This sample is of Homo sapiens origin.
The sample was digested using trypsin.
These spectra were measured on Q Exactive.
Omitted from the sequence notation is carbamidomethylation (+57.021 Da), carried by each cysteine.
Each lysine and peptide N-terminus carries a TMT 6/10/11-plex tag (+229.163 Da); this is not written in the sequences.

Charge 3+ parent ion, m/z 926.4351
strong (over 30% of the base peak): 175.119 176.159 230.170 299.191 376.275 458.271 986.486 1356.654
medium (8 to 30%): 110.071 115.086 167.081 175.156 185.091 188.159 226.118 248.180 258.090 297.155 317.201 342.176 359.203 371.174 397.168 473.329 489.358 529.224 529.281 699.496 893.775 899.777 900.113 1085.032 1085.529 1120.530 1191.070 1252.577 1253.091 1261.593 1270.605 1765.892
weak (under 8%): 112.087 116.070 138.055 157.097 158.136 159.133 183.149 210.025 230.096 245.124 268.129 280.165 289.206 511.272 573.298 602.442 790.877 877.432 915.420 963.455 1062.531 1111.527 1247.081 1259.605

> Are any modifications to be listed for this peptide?
Yes. To report: phosphorylation on S1.

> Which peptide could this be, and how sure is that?
1. S[Phospho]PDSCRPQALPCLPSTQDVPSR [0.95]

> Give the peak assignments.
- 230.17: whole tag
- 458.27: y_4
- 1356.65: y_12
- 986.49: y_9
- 175.12: y_1
- 342.18: y_3-NH3
- 359.20: y_3
- 397.17: b_1
- 1085.53: y_19^2 M+1
- 529.22: int. PSTQD
- 1191.07: y_21^2
- 893.78: p-H3PO4^3
- 1085.03: y_19^2
- 371.17: int. LPC
- 297.16: int. PQA
- 1765.89: y_16
- 112.09: immonium R-NH3
- 790.88: b_12-H3PO4^2
- 511.27: b_3-H3PO4
- 245.12: y_2-NH3
- 1111.53: b_18-H3PO4^2
- 573.30: y_5
- 1259.61: y_11

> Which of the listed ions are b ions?
b1.

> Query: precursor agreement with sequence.
The theoretical value, m/z 926.4365, yields a relative error of -1.5 ppm.

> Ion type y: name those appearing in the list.
y1, y3, y4, y5, y9, y11, y12, y16, y19 and y21.